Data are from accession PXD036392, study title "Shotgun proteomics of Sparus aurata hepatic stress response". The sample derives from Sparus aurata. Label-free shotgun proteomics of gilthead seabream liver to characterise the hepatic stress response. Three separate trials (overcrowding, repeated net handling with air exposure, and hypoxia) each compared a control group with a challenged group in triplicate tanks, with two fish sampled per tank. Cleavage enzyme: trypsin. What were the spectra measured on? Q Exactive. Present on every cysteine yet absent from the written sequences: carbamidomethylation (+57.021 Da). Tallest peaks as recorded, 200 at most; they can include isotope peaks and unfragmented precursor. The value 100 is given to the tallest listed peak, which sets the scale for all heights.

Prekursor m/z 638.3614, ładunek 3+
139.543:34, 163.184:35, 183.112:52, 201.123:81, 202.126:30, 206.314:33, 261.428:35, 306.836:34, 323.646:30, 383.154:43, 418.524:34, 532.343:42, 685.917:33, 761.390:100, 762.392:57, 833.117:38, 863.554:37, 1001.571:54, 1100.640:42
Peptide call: EVGDVSILVNNAGIVTGKK, probability 60%
Measured neutral mass: 1912.062 Da
Peak assignments: 201.12 (a2); 1001.57 (y10); 383.15 (b4-H2O); 532.34 (y5); 1100.64 (y11); 202.13 (a2 M+1)